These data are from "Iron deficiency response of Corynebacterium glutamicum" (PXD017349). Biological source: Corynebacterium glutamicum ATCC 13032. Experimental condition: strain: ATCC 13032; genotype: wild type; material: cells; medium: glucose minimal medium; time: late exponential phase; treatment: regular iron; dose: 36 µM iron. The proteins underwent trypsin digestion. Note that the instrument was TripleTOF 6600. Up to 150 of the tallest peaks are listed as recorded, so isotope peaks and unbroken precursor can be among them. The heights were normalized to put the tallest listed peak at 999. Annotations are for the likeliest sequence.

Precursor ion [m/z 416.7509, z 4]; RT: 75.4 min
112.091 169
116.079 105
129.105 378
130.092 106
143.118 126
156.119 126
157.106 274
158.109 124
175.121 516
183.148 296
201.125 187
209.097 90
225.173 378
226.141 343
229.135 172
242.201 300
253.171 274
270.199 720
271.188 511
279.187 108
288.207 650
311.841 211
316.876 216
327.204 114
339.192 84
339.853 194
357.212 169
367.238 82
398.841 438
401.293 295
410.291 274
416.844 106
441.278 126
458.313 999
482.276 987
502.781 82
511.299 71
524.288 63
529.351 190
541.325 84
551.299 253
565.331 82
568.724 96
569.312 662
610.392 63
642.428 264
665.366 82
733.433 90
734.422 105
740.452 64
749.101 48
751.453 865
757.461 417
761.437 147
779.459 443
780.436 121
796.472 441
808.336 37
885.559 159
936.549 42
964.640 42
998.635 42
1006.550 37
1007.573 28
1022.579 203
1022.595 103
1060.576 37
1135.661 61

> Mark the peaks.
y1 175.121 | y2 288.207 | y3 401.293 | y4 458.313 | y5 529.351 | y6 642.428 | y7 757.461 | y8 885.559 | y9 998.635 | b2 270.199 | b4 482.276 | b5 569.312 | b7 779.459 | b9 1022.579 | b10 1135.661 | y4-NH3 441.278 | b2-NH3 253.171 | b5-H2O 551.299 | b7-H2O 761.437 | b9-H2O²⁺ 502.781 | a2 242.201 | a7 751.453

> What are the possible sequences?
1. RLPDSPLKDLAGIIR - 99%

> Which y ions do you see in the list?
y1, y2, y3, y4, y5, y6, y7, y8 and y9.

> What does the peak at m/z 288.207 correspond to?
The peak at m/z 288.207 belongs to y2, i.e. the last 2 residues (IR), charge 1+.

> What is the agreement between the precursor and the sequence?
A theoretical m/z of 416.7518 puts the error at -2.2 ppm.

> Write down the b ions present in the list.
b2, b4, b5, b7, b9 and b10.